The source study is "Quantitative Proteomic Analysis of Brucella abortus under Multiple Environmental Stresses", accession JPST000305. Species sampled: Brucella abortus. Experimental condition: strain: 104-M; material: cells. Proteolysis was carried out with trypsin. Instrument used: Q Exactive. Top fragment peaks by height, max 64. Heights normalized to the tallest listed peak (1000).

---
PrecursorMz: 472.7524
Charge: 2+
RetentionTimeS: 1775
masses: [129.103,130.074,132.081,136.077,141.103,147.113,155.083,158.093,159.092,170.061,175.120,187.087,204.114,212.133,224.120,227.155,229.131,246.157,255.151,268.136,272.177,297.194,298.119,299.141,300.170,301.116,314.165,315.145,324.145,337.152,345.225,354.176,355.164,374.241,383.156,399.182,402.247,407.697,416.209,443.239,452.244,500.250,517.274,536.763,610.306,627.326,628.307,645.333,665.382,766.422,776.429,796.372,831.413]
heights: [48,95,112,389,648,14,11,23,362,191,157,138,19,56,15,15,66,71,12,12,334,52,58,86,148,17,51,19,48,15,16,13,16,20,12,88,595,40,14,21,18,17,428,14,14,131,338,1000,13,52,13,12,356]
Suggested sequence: WLQVNER, 80%
Measured neutral mass: 943.490 Da
Matched peaks: y5 = 645.333 | y4 = 517.274 | immonium W = 159.092 | y5-NH3 = 628.307 | a2 = 272.177 | y1 = 175.120 | b2 = 300.170 | y5-H2O = 627.326 | y5-H2O++ = 314.165 | y1-NH3 = 158.093 | y4-NH3 = 500.250